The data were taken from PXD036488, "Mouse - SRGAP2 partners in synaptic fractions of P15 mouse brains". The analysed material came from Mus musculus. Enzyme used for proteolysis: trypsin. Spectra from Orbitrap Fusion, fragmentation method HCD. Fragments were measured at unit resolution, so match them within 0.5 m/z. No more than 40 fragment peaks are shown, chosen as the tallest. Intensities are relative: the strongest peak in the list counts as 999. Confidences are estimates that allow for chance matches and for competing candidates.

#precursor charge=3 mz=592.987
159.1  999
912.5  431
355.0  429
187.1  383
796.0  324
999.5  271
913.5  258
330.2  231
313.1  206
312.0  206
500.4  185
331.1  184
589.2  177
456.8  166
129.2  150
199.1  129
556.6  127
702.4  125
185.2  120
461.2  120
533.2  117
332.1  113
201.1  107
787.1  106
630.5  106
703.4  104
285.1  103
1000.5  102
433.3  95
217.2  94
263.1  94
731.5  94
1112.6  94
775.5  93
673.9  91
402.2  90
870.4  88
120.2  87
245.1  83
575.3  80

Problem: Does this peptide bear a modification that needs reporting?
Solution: None.

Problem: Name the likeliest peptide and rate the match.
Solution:
1. SVEDSFLSPIISQARK	99%

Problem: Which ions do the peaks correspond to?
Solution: 589.2 [y5], 912.5 [y8], 456.8 [y8^2+], 999.5 [y9], 500.4 [y9^2+], 1112.6 [y10], 556.6 [y10^2+], 630.5 [y11^2+], 673.9 [y12^2+], 731.5 [y13^2+], 796.0 [y14^2+], 187.1 [b2], 433.3 [b8^2+], 285.1 [y2-18], 787.1 [y14-18^2+], 159.1 [a2], 702.4 [y6 or b13^2+], 120.2 [immonium F], 913.5 [y8 isotope], 1000.5 [y9 isotope]